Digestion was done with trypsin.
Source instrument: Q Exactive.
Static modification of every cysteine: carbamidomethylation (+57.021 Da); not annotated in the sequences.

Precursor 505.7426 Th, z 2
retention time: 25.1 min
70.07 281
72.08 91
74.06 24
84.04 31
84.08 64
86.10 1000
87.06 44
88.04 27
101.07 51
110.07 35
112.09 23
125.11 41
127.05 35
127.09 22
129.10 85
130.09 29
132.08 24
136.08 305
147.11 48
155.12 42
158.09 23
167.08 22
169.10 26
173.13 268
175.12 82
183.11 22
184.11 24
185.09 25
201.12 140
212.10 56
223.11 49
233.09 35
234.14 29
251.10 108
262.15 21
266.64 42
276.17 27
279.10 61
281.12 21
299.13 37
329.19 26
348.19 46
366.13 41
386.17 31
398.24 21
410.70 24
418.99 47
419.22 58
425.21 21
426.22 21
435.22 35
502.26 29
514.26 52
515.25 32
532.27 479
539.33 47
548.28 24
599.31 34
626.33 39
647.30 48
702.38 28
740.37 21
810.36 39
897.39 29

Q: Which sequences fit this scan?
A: LSYDPSNSK, almost certain

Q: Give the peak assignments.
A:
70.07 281 [immonium P]
72.08 91 [?]
74.06 24 [?]
84.04 31 [?]
84.08 64 [immonium K-NH3]
86.10 1000 [immonium L/I]
87.06 44 [immonium N]
88.04 27 [immonium D]
101.07 51 [?]
110.07 35 [?]
112.09 23 [?]
125.11 41 [?]
127.05 35 [?]
127.09 22 [?]
129.10 85 [y1-H2O]
130.09 29 [y1-NH3]
132.08 24 [?]
136.08 305 [immonium Y]
147.11 48 [y1]
155.12 42 [?]
158.09 23 [?]
167.08 22 [int. PS-H2O]
169.10 26 [?]
173.13 268 [a2]
175.12 82 [?]
183.11 22 [b2-H2O]
184.11 24 [?]
185.09 25 [int. PS]
201.12 140 [b2]
212.10 56 [?]
223.11 49 [int. SY-CO]
233.09 35 [int. SY-H2O]
234.14 29 [y2]
251.10 108 [int. SY]
262.15 21 [?]
266.64 42 [y5++]
276.17 27 [?]
279.10 61 [int. YD]
281.12 21 [int. PSN-H2O]
299.13 37 [int. PSN]
329.19 26 [?]
348.19 46 [y3]
366.13 41 [int. SYD]
386.17 31 [int. PSNS]
398.24 21 [?]
410.70 24 [?]
418.99 47 [?]
419.22 58 [?]
425.21 21 [?]
426.22 21 [?]
435.22 35 [y4]
502.26 29 [?]
514.26 52 [y5-H2O]
515.25 32 [y5-NH3]
532.27 479 [y5]
539.33 47 [?]
548.28 24 [?]
599.31 34 [?]
626.33 39 [?]
647.30 48 [y6]
702.38 28 [?]
740.37 21 [?]
810.36 39 [y7]
897.39 29 [y8]

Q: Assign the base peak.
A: Ion immonium L/I is the peak at m/z 86.10: the immonium ion of leucine or isoleucine.